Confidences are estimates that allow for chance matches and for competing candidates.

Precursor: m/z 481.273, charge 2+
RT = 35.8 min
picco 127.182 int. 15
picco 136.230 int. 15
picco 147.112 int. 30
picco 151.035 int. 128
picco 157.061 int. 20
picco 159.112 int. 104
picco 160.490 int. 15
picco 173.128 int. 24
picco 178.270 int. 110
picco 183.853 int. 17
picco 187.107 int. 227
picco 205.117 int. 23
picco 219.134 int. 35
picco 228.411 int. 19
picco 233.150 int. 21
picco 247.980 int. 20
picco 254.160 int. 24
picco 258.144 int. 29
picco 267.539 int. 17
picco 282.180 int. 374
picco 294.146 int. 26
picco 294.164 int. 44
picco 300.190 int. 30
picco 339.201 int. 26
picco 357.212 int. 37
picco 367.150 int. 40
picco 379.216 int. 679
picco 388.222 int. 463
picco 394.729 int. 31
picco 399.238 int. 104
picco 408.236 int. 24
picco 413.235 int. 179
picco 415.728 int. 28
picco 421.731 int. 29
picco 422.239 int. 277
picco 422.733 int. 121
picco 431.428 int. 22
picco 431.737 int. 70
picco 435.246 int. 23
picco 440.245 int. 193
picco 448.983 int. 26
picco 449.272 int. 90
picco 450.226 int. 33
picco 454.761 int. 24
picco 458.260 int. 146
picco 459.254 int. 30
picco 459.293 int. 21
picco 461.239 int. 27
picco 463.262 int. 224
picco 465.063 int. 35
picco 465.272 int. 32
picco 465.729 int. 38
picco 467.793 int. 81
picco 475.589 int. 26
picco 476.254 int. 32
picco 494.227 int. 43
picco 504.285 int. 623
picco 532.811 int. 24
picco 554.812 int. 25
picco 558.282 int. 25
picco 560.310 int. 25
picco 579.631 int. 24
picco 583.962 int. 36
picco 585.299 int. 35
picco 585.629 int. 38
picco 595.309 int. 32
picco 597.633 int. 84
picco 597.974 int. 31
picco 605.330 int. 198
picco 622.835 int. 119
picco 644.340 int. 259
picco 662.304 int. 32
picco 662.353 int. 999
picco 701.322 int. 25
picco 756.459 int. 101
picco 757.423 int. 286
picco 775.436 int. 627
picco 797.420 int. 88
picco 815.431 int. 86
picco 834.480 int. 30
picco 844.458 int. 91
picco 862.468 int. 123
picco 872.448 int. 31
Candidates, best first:
#1 VSLGTPIM[Oxidation]K [0.99]
Modified residues: oxidation on M8 | Backbone bonds with an ion: 7 of 8 | Protein's organism: Homo sapiens | Observed mass: 960.531 Da
Peak labels: y1+ 147.112, a2+ 159.112, b2+ 187.107, int. SLG 258.144, b3-H2O+ 282.180, y2+ 294.146, y5-H2O++ 294.164, b3+ 300.190, b4-H2O+ 339.201, b4+ 357.212, y7-H2O++ 379.216, y7++ 388.222, y8-H2O++ 422.733, y8++ 431.737, b5-H2O+ 440.245, parent-CH4SO++ 449.272, b5+ 458.260, y4+ 504.285, y5+ 605.330, y6-H2O+ 644.340, y6+ 662.353, y7-H2O+ 757.423, y7+ 775.436, b8-H2O+ 797.420, b8+ 815.431, y8-H2O+ 844.458, y8+ 862.468

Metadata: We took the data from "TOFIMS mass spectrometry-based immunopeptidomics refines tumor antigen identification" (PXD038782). The sample was obtained from Homo sapiens. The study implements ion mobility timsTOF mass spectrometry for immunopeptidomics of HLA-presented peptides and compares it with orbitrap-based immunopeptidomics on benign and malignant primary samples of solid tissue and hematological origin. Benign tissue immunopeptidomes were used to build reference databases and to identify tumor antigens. Conditions of this sample: extract: HLA ligand immunoaffinity purification; method: Orbitrap Fusion Lumos DDA. The analysis was done without digesting the sample with a protease. Fragmentation technique: CID.